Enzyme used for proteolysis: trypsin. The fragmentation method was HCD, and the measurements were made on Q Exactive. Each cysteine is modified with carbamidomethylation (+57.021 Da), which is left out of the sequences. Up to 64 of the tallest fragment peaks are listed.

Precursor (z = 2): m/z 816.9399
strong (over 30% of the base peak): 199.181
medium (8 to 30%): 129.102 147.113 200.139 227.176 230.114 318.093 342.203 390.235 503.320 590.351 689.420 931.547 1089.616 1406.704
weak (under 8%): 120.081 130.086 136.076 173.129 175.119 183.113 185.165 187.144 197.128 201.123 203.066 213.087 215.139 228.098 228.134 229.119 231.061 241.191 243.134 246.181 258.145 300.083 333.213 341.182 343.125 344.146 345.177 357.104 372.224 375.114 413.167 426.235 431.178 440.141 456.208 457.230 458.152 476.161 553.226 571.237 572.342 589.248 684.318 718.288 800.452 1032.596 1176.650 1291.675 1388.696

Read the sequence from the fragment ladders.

For precursor m/z 816.9399 and charge 2+: neutral mass 1631.865 Da.

The y series is read from the C-terminus and starts from water plus a proton (19.018):
y1 147.113: +128.095 = K
y2 246.181: +99.068 = V
y3 333.213: +87.032 = S
y4 390.235: +57.022 = G
y5 503.320: +113.085 = L/I
y6 590.351: +87.031 = S
y7 689.420: +99.069 = V
y9 931.547: +242.127 = a gap consistent with E + L/I, or K + N
y10 1032.596: +101.049 = T
y11 1089.616: +57.020 = G
y12 1176.650: +87.034 = S
y13 1291.675: +115.025 = D
y14 1406.704: +115.029 = D
From the end of the y ladder to the whole peptide (MH+): 226.17 = a gap consistent with L/I + L/I

Series: b; read from: N-terminus; start: a proton (1.007):
b2 227.176: +226.169 = a gap consistent with L/I + L/I
b3 342.203: +115.027 = D
b4 457.230: +115.027 = D

Partial sequence: <gap 226.169>DDSGT<gap 242.127>VSLGSVK. L is written for L/I.

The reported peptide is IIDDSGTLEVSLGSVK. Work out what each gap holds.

226.169 Da is II, whose residues add up to 226.168.
242.127 Da is LE, whose residues add up to 242.127.
Whole peptide: calculated 1631.862 Da, measured 1631.865.

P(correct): 0.99
Peak annotations:
y1-18	129.10
y1-17	130.09
y1	147.11
internal SL-28	173.13
internal SL-18	183.11
internal TL-28	187.14
internal TL-18	197.13
a2	199.18
internal SL	201.12
internal DS	203.07
internal TL	215.14
b2	227.18
internal ID	229.12
internal DD	231.06
internal LE	243.13
y2	246.18
internal SLG	258.15
internal DDS-18	300.08
internal DDS	318.09
y3	333.21
b3	342.20
internal IDD	344.15
internal SLGS	345.18
y4-18	372.22
internal DDSG	375.11
y4	390.24
internal IDDS	431.18
b4	457.23
y5	503.32
y6-18	572.34
y6	590.35
b7-18	684.32
y7	689.42
y8-18	800.45
y9	931.55
y10	1032.60
y11	1089.62
y12	1176.65
y13	1291.68
y14-18	1388.70
y14	1406.70